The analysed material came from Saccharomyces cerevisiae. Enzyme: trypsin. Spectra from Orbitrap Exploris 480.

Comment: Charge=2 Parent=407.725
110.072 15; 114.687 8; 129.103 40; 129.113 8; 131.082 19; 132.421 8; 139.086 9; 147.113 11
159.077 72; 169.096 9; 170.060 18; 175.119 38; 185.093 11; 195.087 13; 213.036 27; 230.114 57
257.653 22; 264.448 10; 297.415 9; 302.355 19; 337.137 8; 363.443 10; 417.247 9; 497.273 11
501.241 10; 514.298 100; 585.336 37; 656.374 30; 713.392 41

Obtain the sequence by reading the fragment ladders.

Neutral mass 813.435 Da (precursor m/z 407.725, 2+).

y series | from C-terminus | start H2O + H+ (19.018):
y1 175.119: +156.101 = R
y3 417.247: +242.128 = a gap that could be E + L/I, or K + N
y4 514.298: +97.051 = P
y5 585.336: +71.038 = A
y6 656.374: +71.038 = A
y7 713.392: +57.018 = G
From the last y ion to the whole peptide (MH+): 101.05 = T

b series from the N-terminal end, starting value H+ (1.007):
b2 159.077: +158.070 = a gap that could be A + S, or G + T
b3 230.114: +71.037 = A

So far the sequence reads TGAAP[242.128 Da]R, with masses in place of the unread parts.

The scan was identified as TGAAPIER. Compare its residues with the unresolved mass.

242.128 Da is IE, whose residues add up to 242.127.
Calculated mass 813.434 Da; observed 813.435 Da.

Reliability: very high, 99%
Interpreted peaks: 175.119 -> y1 +R; 417.247 -> y3 +IE; 514.298 -> y4 +P; 257.653 -> y4^2; 585.336 -> y5 +A; 656.374 -> y6 +A; 713.392 -> y7 +G; 159.077 -> b2 +TG; 230.114 -> b3 +A; 497.273 -> y4-NH3; 131.082 -> a2; 169.096 -> internal-AP; 129.113 -> imm. R